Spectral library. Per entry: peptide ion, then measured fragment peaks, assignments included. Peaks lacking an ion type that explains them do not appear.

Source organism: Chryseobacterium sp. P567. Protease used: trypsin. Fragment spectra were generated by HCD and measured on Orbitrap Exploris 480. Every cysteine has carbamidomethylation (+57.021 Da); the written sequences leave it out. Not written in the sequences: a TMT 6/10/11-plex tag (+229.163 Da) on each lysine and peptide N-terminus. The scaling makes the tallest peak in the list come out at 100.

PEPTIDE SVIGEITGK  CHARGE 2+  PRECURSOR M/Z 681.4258
230.170 100 intact tag
289.208 7 a1
317.202 24 b1
376.276 29 y1
388.276 14 a2
416.271 31 b2
433.297 19 y2
529.355 19 b3
534.345 21 y3
586.376 7 b4
647.430 12 y4
672.419 9 p-18^2
715.419 29 b5
776.473 7 y5
828.504 10 b6
833.492 33 y6
929.546 7 b7
946.576 24 y7
986.571 4 b8
1045.648 9 y8
Match probability: 99%

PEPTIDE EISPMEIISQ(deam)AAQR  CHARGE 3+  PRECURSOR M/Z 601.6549
158.092 2 y1-17
173.128 2 internal IS-28
175.119 18 y1
200.103 3 internal AQ
201.123 4 internal IS
217.082 4 internal SQ(deam)
229.100 3 internal PM
230.170 5 intact tag
286.151 8 y2-17
288.119 6 internal SQ(deam)A
303.177 4 y2
357.188 4 y3-17
358.143 11 internal PME
359.156 3 internal SQ(deam)AA
359.212 9 b1
374.214 10 y3
428.224 3 y4-17
444.302 3 a2
445.251 28 y4
472.296 13 b2
541.317 27 b3-18
559.328 57 b3
574.294 22 y5
643.316 4 y6-18
644.297 3 y6-17
661.325 99 y6
756.398 2 y7-18
759.426 7 a5
774.409 49 y7
787.420 40 b5
887.492 12 y8
888.471 16 a6
916.462 100 b6
1001.555 3 a7
1016.536 8 y9
1029.546 21 b7
Match probability: 99%

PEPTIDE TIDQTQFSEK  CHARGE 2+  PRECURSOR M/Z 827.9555
230.170 87 intact tag
303.222 12 a1
331.217 49 b1
376.275 43 y1
416.306 12 a2
426.291 4 b2-18
444.301 20 b2
505.318 17 y2
559.328 100 b3
592.350 34 y3
659.392 7 a4
687.387 26 b4
739.418 30 y4
760.439 6 a5
770.423 3 b5-18
788.433 21 b5
818.949 27 p-18^2
819.444 30 p-17^2
849.464 4 y5-18
850.457 5 y5-17
867.474 19 y5
888.500 6 a6
898.482 5 b6-18
916.491 23 b6
968.523 25 y6
1035.560 7 a7
1063.560 21 b7
1078.577 5 y7-18
1079.555 14 y7-17
1096.581 47 y7
1150.593 10 b8
1193.598 3 y8-18
1211.607 30 y8
1261.621 4 b9-18
1279.634 16 b9
1324.694 16 y9
Match probability: 99%